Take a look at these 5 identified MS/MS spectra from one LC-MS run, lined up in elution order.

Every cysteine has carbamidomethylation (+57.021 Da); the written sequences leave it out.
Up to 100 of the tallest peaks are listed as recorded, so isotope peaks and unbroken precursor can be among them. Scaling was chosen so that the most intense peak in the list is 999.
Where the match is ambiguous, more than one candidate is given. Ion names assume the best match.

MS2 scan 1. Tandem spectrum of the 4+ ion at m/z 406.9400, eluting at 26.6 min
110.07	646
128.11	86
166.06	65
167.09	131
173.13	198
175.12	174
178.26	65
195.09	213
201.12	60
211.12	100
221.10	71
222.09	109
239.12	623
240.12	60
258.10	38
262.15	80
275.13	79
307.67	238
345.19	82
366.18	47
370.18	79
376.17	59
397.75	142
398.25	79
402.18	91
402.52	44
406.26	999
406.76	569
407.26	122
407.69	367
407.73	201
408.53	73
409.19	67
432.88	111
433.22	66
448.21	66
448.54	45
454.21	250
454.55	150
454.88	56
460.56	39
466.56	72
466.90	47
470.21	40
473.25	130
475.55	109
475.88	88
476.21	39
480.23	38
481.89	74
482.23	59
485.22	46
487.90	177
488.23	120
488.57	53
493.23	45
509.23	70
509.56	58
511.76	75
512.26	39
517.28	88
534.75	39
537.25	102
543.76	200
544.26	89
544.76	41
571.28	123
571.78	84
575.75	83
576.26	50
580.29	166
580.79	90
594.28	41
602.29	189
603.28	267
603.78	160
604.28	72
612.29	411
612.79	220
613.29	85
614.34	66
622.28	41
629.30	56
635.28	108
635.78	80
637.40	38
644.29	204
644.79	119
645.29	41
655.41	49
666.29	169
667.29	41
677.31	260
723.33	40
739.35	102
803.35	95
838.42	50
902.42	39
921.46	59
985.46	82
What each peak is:
175.12	y1 +R
262.15	y2 +S
409.19	y3 +M[+15.9949]
537.25	y4 +Q
666.29	y5 +E
803.35	y6 +H
402.18	y6^2
902.42	y7 +V
575.75	y9^2 +TM[+15.9949]
644.29	y10^2 +H
475.55	y11^3 +H
509.23	y12^3 +T
201.12	b2 +VT
723.33	b6
345.19	y3-CH4SO
473.25	y4-CH4SO
602.29	y5-CH4SO
739.35	y6-CH4SO
370.18	y6-CH4SO^2
838.42	y7-CH4SO
985.46	y8-CH4SO
543.76	y9-CH4SO^2
612.29	y10-CH4SO^2
635.28	y10-H2O^2
173.13	a2
376.17	THH internal
485.22	HTM[+15.9949]V internal
110.07	imm. H
475.88	y11^3 M+1
476.21	y11^3 M+2
509.56	y12^3 M+1
544.26	y9-CH4SO^2 M+1
544.76	y9-CH4SO^2 M+2
576.26	y9^2 M+1
612.79	y10-CH4SO^2 M+1
613.29	y10-CH4SO^2 M+2
635.78	y10-H2O^2 M+1
644.79	y10^2 M+1
645.29	y10^2 M+2
667.29	y5 M+1
Peptide: VTHHTM[+15.9949]VHEQM[+15.9949]SR
Estimated probability: 99%

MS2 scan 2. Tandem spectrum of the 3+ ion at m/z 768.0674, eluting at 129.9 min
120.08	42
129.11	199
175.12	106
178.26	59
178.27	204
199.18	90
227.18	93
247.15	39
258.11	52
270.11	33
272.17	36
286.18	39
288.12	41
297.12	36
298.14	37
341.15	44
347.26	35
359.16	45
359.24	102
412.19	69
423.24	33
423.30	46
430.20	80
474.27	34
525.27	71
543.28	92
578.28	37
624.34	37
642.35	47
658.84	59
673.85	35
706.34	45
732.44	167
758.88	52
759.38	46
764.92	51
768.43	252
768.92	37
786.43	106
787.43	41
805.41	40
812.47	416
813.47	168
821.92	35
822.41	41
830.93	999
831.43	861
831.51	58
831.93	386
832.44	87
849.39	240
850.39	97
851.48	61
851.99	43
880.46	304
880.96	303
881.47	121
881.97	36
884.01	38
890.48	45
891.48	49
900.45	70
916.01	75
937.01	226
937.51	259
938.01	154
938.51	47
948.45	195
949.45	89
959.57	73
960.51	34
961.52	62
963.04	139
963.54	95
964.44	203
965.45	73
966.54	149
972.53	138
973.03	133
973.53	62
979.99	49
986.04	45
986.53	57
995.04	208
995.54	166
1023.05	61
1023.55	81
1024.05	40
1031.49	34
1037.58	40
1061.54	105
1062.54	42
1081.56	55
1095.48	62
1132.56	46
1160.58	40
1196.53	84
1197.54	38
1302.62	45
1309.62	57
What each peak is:
175.12	y1 +R
359.24	y3 +AI
474.27	y4 +D
812.47	y8
1081.56	y11 +PGD
830.93	y15^2
880.46	y16^2 +V
937.01	y17^2 +L
972.53	y18^2 +A
1023.05	y19^2 +T
258.11	b3 +AGE
359.16	b4 +T
430.20	b5 +A
543.28	b6 +L
642.35	b7 +V
821.92	y15-H2O^2
822.41	y15-NH3^2
341.15	b4-H2O
412.19	b5-H2O
525.27	b6-H2O
624.34	b7-H2O
270.11	PGD internal
286.18	TAL internal
288.12	GET internal
813.47	y8 M+1
831.43	y15^2 M+1
831.93	y15^2 M+2
832.44	y15^2 M+3
880.96	y16^2 M+1
881.47	y16^2 M+2
881.97	y16^2 M+3
937.51	y17^2 M+1
938.01	y17^2 M+2
938.51	y17^2 M+3
973.03	y18^2 M+1
973.53	y18^2 M+2
1023.55	y19^2 M+1
1024.05	y19^2 M+2
Peptide: AGETALVPYYRPGDPAVADAIR
Estimated probability: 99%

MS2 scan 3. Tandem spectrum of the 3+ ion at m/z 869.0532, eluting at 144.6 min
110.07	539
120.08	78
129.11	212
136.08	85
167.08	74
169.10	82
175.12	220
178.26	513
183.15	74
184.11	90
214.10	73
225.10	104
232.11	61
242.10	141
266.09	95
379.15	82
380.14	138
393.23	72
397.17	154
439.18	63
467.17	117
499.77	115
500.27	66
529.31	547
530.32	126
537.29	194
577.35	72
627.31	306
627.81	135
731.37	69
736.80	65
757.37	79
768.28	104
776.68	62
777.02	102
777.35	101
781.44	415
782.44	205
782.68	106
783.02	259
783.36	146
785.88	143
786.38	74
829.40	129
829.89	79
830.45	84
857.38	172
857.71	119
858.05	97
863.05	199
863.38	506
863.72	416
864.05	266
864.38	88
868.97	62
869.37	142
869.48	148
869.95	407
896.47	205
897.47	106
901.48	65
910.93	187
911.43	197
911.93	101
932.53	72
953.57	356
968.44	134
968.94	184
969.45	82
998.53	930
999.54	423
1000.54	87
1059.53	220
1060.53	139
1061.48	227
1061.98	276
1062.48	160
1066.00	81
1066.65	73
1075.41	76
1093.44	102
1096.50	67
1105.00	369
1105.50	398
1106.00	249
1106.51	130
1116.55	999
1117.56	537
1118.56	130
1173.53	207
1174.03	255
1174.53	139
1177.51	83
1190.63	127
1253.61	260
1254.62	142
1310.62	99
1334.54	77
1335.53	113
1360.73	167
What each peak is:
175.12	y1 +R
393.23	y3 +FA
577.35	y5 +AI
781.44	y7 +GF
896.47	y8 +D
1059.53	y9 +Y
1116.55	y10 +G
1253.61	y11 +H
627.31	y11^2
757.37	y13^2 +PY
785.88	y14^2 +G
829.40	y15^2 +S
910.93	y16^2 +Y
968.44	y17^2 +D
1061.48	y18^2 +W
1105.00	y19^2 +S
1173.53	y20^2 +H
782.68	y20^3
397.17	b3 +QMH
242.10	b2-H2O
379.15	b3-H2O
380.14	b3-NH3
467.17	b4-NH3
768.28	b6-NH3
1075.41	b9-NH3
1334.54	b11-H2O
1335.53	b11-NH3
736.80	b12-NH3^2
232.11	a2
863.05	precursor-H2O^3
863.38	precursor-NH3^3
225.10	HS internal
110.07	imm. H
120.08	imm. F
136.08	imm. Y
627.81	y11^2 M+1
782.44	y7 M+1
783.02	y20^3 M+1
783.36	y20^3 M+2
786.38	y14^2 M+1
829.89	y15^2 M+1
863.72	precursor-NH3^3 M+1
864.05	precursor-NH3^3 M+2
864.38	precursor-NH3^3 M+3
897.47	y8 M+1
911.43	y16^2 M+1
911.93	y16^2 M+2
968.94	y17^2 M+1
969.45	y17^2 M+2
1060.53	y9 M+1
1061.98	y18^2 M+1
1062.48	y18^2 M+2
1105.50	y19^2 M+1
1106.00	y19^2 M+2
1117.56	y10 M+1
1118.56	y10 M+2
1174.03	y20^2 M+1
1174.53	y20^2 M+2
1254.62	y11 M+1
Peptide: QMHSWDYSGPYHGYDGFAIFAR
Estimated probability: 99%

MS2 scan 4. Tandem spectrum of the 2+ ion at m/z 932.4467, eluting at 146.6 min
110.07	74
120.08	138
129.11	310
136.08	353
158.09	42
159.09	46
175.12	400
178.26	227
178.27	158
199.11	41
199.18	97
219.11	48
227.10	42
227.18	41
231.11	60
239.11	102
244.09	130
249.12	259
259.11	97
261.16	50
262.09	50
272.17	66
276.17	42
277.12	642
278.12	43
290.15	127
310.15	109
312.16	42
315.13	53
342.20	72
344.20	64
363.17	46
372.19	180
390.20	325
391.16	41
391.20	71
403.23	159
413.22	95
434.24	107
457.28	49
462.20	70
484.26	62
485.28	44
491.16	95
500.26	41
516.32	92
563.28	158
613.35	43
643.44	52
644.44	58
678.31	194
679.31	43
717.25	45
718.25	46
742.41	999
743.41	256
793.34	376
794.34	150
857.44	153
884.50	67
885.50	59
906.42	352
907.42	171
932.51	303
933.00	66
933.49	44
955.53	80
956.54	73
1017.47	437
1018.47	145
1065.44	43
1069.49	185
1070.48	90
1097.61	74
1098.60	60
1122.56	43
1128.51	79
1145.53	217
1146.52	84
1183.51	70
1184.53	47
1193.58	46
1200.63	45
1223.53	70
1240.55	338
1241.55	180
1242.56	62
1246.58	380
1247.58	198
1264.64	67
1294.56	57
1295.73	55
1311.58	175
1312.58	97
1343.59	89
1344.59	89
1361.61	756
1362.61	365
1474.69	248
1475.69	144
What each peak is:
175.12	y1 +R
290.15	y2 +D
403.23	y3 +I
516.32	y4 +I
742.41	y6 +PE
857.44	y7 +D
1017.47	y8 +C
1145.53	y9 +Q
1246.58	y10 +T
1361.61	y11 +D
1474.69	y12 +I
277.12	b2 +EF
390.20	b3 +L
158.09	y1-NH3
1128.51	y9-NH3
1343.59	y11-H2O
259.11	b2-H2O
372.19	b3-H2O
485.28	b4-H2O
249.12	a2
199.11	PE-CO internal
199.18	LI-CO internal
227.10	PE internal
227.18	LI internal
261.16	FL internal
342.20	LID internal
120.08	imm. F
278.12	b2 M+1
743.41	y6 M+1
1018.47	y8 M+1
1247.58	y10 M+1
1344.59	y11-H2O M+1
1362.61	y11 M+1
1475.69	y12 M+1
Peptide: EFLIDTQCDPEIIDR
Estimated probability: 99%

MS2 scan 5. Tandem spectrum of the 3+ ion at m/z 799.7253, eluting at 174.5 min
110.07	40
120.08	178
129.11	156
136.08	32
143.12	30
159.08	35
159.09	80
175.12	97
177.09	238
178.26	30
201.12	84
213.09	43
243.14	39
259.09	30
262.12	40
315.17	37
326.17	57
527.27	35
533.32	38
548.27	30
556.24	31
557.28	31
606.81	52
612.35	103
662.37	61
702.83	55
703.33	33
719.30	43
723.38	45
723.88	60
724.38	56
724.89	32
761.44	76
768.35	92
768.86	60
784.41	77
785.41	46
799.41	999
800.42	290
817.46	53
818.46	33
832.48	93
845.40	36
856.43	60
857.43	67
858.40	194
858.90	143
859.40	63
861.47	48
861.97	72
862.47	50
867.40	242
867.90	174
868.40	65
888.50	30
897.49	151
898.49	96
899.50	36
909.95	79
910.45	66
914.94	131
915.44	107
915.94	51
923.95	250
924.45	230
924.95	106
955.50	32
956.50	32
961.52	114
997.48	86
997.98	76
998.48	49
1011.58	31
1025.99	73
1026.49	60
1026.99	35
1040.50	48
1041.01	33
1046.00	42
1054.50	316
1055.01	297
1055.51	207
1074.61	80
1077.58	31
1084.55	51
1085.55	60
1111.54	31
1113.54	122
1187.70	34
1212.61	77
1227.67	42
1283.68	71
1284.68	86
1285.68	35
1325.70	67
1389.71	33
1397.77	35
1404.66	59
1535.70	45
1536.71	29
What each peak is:
177.09	y2 +SA
556.24	b4
719.30	b5 +Y
1404.66	b11
702.83	b11^2
1535.70	b12 +M
768.35	b12^2
867.40	b14^2 +PT
923.95	b15^2 +L
997.48	b16^2 +F
1025.99	b17^2 +G
1054.50	b18^2 +G
159.08	y2-H2O
858.40	b14-H2O^2
914.94	b15-H2O^2
1046.00	b18-NH3^2
201.12	LS internal
262.12	FGG internal
315.17	GGLS internal
326.17	PLD internal
110.07	imm. H
120.08	imm. F
136.08	imm. Y
159.09	imm. W
703.33	b11^2 M+1
768.86	b12^2 M+1
858.90	b14-H2O^2 M+1
859.40	b14-H2O^2 M+2
867.90	b14^2 M+1
868.40	b14^2 M+2
915.44	b15-H2O^2 M+1
915.94	b15-H2O^2 M+2
924.45	b15^2 M+1
924.95	b15^2 M+2
997.98	b16^2 M+1
998.48	b16^2 M+2
1026.49	b17^2 M+1
1026.99	b17^2 M+2
1055.01	b18^2 M+1
1055.51	b18^2 M+2
1536.71	b12 M+1
Peptide: WMTHYGFRPLDMPTLFGGLSA
Estimated probability: 99%

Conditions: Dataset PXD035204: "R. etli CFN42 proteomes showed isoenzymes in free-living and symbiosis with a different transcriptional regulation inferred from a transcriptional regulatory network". This one is from Rhizobium etli CFN 42. Sample details: strain: CFN42; material: bacteroids from root nodules; setting: symbiosis with Phaseolus vulgaris; time: 18 days post-inoculation. The peptides result from digestion with trypsin. Spectra were recorded on LTQ using HCD fragmentation.